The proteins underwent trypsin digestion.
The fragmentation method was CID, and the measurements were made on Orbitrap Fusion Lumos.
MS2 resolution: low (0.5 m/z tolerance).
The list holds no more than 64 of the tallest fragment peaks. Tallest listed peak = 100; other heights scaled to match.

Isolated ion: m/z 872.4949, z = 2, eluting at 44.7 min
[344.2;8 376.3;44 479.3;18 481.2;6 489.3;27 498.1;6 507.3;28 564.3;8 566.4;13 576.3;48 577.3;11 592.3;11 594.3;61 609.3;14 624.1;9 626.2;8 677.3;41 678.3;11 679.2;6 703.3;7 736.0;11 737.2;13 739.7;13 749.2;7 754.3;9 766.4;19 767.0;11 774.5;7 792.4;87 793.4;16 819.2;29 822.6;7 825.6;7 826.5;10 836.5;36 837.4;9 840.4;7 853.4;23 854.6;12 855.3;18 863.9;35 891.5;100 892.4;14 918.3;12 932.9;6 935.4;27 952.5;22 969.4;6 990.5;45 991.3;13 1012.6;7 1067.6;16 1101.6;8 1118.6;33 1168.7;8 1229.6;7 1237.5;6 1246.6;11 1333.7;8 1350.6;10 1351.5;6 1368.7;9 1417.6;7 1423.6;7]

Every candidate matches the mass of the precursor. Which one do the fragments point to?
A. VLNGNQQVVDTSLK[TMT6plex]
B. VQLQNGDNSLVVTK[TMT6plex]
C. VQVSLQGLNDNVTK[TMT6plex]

Answer A: VLNGNQQVVDTSLK[TMT6plex]. Matched b and y ions: 21 for A, 5 for B and 8 for C.

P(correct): 99%
Peaks accounted for: 891.5 = y6; 792.4 = y5; 576.3 = y3; 990.5 = y7; 376.3 = y1; 677.3 = y4; 863.9 = p-H2O^2+; 1118.6 = y8; 489.3 = y2; 935.4 = b9-NH3; 853.4 = b8; 952.5 = b9; 766.4 = y12^2+; 793.4 = y5 isotope; 1067.6 = b10; 892.4 = y6 isotope; 609.3 = b6-NH3; 737.2 = b7-NH3; 678.3 = y4 isotope; 577.3 = y3 isotope; 1246.6 = y9; 1350.6 = b13-H2O; 754.3 = b7; 624.1 = y9^2+; 1368.7 = b13; 1101.6 = y8-NH3; 626.2 = b6; 774.5 = y5-H2O; 1229.6 = y9-NH3; 481.2 = b5-NH3; 498.1 = b5; 1237.5 = b12-H2O